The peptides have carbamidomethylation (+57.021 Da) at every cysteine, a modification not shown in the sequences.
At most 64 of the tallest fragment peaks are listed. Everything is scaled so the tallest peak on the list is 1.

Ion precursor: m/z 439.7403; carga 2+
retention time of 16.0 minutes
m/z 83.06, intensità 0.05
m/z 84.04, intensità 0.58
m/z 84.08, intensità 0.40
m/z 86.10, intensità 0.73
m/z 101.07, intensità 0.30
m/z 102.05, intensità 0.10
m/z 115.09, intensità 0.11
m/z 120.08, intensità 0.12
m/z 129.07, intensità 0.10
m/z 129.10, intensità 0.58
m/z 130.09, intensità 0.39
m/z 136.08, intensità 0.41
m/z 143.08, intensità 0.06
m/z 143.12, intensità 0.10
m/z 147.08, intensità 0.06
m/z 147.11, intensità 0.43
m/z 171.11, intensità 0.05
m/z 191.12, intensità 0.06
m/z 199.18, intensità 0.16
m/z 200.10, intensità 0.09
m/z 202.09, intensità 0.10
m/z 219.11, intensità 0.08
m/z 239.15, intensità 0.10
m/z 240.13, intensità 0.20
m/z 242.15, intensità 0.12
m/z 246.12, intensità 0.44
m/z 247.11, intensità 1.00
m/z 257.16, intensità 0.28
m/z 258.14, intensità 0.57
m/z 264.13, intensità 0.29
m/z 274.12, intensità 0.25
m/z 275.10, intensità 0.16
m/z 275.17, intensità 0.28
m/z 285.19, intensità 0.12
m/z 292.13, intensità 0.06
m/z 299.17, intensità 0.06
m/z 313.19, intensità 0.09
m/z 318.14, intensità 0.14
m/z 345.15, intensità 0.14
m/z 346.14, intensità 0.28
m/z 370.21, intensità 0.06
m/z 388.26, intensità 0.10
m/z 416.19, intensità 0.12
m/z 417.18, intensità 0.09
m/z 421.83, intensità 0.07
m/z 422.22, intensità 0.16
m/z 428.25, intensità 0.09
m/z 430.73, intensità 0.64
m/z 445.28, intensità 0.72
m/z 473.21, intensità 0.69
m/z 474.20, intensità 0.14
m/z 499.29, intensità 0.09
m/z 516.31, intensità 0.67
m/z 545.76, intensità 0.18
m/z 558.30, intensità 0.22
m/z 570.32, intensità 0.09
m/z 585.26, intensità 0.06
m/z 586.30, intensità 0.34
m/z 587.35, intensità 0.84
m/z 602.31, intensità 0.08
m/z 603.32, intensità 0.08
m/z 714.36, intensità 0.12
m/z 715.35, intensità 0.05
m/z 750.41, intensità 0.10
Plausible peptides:
#1 QYAAGLQK | almost certain, 99%
Chemical formula: C39H63N11O12
Share of listed intensity explained: 76%
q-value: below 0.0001
Protein match: 1-deoxy-D-xylulose-5-phosphate reductoisomerase (KIW84_046107, A0A9D4XM75)
Protein positions: 456-463
Organism: Pisum sativum
Order not shown by the fragments: none
What each peak is: 84.04 -> imm. Q-NH3, 84.08 -> imm. K-NH3, 86.10 -> imm. L/I, 101.07 -> a1, 115.09 -> AA-CO internal, 129.07 -> AG internal, 129.10 -> y1-H2O, 130.09 -> y1-NH3, 136.08 -> imm. Y, 143.08 -> AA internal, 143.12 -> GL-CO internal, 147.11 -> y1, 171.11 -> GL internal, 200.10 -> AAG internal, 242.15 -> LQ internal, 257.16 -> y2-H2O, 258.14 -> y2-NH3, 264.13 -> a2, 274.12 -> b2-H2O, 275.10 -> b2-NH3, 275.17 -> y2, 292.13 -> b2, 299.17 -> GLQ internal, 313.19 -> AAGL internal, 345.15 -> b3-H2O, 346.14 -> b3-NH3, 370.21 -> AGLQ internal, 388.26 -> y3, 416.19 -> b4-H2O, 417.18 -> b4-NH3, 428.25 -> y4-NH3, 430.73 -> prec-H2O++, 445.28 -> y4, 473.21 -> b5-H2O, 474.20 -> b5-NH3, 499.29 -> y5-NH3, 516.31 -> y5, 570.32 -> y6-NH3, 586.30 -> b6-H2O, 587.35 -> y6, 714.36 -> b7-H2O, 750.41 -> y7

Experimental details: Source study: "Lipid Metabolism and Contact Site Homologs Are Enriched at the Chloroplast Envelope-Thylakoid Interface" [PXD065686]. The sample analysed here came from Lathyrus oleraceus. Experimental condition: material: chloroplast membrane fraction; extract: sucrose gradient membrane fraction, in-gel tryptic digest. Protease used: trypsin. The mass spectrometer was Orbitrap Eclipse.